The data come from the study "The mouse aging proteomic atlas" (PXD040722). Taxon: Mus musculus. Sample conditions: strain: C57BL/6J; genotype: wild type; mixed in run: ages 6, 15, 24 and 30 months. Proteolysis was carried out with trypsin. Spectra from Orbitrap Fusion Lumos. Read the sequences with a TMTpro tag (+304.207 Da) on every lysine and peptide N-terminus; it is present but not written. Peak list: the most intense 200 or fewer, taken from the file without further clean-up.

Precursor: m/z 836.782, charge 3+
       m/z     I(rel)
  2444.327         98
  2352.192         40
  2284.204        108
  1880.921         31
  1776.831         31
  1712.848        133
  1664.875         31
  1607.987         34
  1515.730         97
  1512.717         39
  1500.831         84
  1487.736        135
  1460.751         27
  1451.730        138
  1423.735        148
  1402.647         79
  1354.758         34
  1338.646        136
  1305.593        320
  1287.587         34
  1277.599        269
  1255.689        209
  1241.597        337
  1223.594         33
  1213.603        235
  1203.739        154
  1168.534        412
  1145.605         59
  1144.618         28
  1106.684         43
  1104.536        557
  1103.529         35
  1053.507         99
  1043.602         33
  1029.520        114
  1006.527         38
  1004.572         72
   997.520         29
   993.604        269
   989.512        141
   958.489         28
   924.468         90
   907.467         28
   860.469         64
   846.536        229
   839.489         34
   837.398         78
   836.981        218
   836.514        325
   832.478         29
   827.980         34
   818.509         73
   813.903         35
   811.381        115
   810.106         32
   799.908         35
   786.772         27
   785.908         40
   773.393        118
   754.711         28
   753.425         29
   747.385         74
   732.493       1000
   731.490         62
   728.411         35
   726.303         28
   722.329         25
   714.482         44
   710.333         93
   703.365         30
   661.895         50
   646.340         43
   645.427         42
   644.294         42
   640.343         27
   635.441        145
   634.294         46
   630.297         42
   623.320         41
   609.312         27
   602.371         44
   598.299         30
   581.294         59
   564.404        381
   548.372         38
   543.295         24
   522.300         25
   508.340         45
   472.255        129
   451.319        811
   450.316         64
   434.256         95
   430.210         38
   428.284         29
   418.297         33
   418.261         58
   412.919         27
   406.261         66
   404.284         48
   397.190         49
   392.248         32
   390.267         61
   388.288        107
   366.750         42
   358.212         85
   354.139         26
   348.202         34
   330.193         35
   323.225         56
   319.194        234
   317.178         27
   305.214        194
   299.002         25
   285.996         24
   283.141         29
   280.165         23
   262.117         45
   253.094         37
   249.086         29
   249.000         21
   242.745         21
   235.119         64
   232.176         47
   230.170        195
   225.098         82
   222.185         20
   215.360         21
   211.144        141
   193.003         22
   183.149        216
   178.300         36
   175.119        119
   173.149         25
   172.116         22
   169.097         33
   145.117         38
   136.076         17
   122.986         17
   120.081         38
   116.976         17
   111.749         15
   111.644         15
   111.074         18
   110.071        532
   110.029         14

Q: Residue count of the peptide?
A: 16 amino acid residues.

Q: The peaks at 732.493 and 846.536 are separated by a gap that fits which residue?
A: The difference is 114.043, which corresponds to asparagine (N), residue mass 114.043.

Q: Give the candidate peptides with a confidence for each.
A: EM(ox)ETLEDHPIFNPAIK, probability 99%

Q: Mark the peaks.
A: y4 732.493 | y1 451.319 | b7-CH4SO 1104.536 | immonium H 110.071 | b7 1168.534 | y2 564.404 | b8-CH4SO 1241.597 | b8 1305.593 | y6 993.604 | a8 1277.599 | y5 846.536 | internal-PI-CO 183.149 | tag ion 305.214 | y8 1203.739 | y3 635.441 | internal-PI 211.144 | b6-CH4SO 989.512 | b10-CH4SO 1451.730 | b9-CH4SO 1338.646 | a10 1487.736 | b12-CH4SO 1712.848 | internal-PIFN 472.255 | b4 811.381 | b15++ 1029.520 | b6 1053.507 | b10 1515.730 | b1 434.256 | b3 710.333 | b5 924.468 | internal-PIF 358.212 | internal-DH-CO 225.098 | b9 1402.647 | b4-CH4SO 747.385 | a1 406.261 | internal-HP 235.119 | b5-CH4SO 860.469 | b2 581.294 | internal-FN 262.117 | y4-H2O 714.482 | y8++ 602.371 | b3-CH4SO 646.340 | y7 1106.684 | y4++ 366.750 | b8-H2O++ 644.294 | immonium F 120.081 | internal-FNPA 430.210 | internal-DH 253.094 | y10++ 728.411 | internal-HPI 348.202 | b8-H2O 1287.587 | internal-PA 169.097 | b14-CH4SO 1880.921 | b12 1776.831 | internal-NPA 283.141 | internal-PIFNPA 640.343 | immonium H M+1 111.074

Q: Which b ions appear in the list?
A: b1, b2, b3, b4, b5, b6, b7, b8, b9, b10, b12 and b15.

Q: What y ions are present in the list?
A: y1, y2, y3, y4, y5, y6, y7, y8 and y10.

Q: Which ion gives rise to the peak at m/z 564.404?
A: m/z 564.404 is due to y2, that is, the last 2 residues (IK), charge 1+.

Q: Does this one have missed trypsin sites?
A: Count: 0.